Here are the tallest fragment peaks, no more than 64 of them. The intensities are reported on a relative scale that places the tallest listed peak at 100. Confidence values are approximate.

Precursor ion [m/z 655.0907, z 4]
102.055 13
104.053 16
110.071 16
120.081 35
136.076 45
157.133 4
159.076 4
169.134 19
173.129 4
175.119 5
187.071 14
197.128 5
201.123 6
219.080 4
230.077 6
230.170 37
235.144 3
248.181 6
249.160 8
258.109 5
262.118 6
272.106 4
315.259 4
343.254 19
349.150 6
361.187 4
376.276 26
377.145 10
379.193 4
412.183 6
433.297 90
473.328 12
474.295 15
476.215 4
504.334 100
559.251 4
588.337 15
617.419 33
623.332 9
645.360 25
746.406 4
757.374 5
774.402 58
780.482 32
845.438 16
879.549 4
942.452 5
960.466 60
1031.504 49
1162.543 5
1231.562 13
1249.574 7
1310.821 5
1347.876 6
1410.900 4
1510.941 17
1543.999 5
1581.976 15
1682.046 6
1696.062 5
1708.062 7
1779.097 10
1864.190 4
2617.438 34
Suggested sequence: [TMT6plex]-IMNGEADAMSLDGGFVYIAGK[TMT6plex]
Confidence in the match: very strong, 99%
Lower-ranked matches: -
Mods: a TMT 6/10/11-plex tag on the N-terminus and a TMT 6/10/11-plex tag on K21
Monoisotopic mass: 2616.3333 Da
Error: +0.1 ppm
Explained intensity: 78%
Bond coverage: 16 of 20
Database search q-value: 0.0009
Species: Homo sapiens
Order taken from the database: L11-F15
Fragment matches:
102.055	imm E
104.053	imm M
120.081	imm F
136.076	imm Y
159.076	internal GE-CO
173.129	internal SL-CO
187.071	internal GE
201.123	internal SL
219.080	internal MS
230.077	internal DGG
230.170	whole tag
258.109	internal GEA
262.118	internal GGF
315.259	a(1)+
343.254	b(1)+
361.187	internal GGFV
376.276	y(1)+
377.145	internal DGGF
433.297	y(2)+
474.295	b(2)+
504.334	y(3)+
588.337	b(3)+
617.419	y(4)+
645.360	b(4)+
746.406	a(5)+
757.374	b(5)-NH3+
774.402	b(5)+
780.482	y(5)+
845.438	b(6)+
879.549	y(6)+
942.452	b(7)-H2O+
960.466	b(7)+
1031.504	b(8)+
1162.543	b(9)+
1231.562	b(10)-H2O+
1249.574	b(10)+

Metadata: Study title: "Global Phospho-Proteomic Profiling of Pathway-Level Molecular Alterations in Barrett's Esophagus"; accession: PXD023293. Organism(s): Homo sapiens. Sample conditions: material: esophageal biopsy; multiplexed: Barrett's esophagus, paired adjacent normal and non-Barrett's control biopsies. The proteins underwent trypsin digestion. Source instrument: Q Exactive HF-X. The software merged each recognised isotope cluster into one peak at charge 1.